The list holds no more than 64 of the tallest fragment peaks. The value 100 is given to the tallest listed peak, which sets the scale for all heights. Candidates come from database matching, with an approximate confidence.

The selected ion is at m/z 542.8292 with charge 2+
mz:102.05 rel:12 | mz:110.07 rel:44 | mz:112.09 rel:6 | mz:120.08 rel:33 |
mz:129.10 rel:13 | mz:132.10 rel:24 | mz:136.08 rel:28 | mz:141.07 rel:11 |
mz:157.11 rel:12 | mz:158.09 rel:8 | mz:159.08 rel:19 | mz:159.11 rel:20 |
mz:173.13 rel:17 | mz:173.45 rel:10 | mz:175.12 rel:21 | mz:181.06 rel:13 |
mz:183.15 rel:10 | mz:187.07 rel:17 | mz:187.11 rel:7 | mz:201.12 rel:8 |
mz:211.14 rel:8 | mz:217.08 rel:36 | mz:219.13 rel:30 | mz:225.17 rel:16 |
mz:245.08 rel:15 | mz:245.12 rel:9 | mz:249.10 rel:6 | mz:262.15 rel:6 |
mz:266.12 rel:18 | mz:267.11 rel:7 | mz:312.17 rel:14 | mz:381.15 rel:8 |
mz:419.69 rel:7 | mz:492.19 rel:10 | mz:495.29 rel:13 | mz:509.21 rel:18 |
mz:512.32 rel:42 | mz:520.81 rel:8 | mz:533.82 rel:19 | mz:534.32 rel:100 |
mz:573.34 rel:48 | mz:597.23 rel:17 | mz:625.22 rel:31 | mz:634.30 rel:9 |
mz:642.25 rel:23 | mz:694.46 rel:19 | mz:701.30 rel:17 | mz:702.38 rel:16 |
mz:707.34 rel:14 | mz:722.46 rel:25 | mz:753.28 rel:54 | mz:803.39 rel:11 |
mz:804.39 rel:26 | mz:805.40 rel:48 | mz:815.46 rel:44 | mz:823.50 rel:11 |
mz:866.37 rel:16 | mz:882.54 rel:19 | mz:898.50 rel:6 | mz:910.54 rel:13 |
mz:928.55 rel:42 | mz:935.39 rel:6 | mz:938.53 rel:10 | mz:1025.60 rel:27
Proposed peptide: RIIEPLTSR (confidence 99%)
PTMs: none
Molecular formula: C47H85N15O14
Error: +3.5 ppm
Share of listed intensity explained: 38%
Protein's organism: Homo sapiens
Matched peaks: precursor-NH3^2 = 534.32, y5 = 573.34, y7 = 815.46, y8 = 928.55, b4 = 512.32, b6 = 722.46, y1 = 175.12, precursor-H2O^2 = 533.82, a6 = 694.46, a8 = 882.54, y6 = 702.38, b8 = 910.54, b4-NH3 = 495.29, y1-H2O = 157.11, imm(E) = 102.05, b7 = 823.50, y2-NH3 = 245.12, y1-NH3 = 158.09, imm(R-NH3) = 112.09, y2 = 262.15

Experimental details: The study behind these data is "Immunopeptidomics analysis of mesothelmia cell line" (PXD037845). Species of origin: Homo sapiens. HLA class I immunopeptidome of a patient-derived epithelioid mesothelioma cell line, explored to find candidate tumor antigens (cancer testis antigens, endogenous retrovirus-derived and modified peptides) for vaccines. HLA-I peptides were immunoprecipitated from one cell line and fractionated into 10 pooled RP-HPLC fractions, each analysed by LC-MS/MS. Was there a digestion step? No, the peptides were measured without protease treatment. Tandem mass spectra were obtained on Orbitrap Fusion.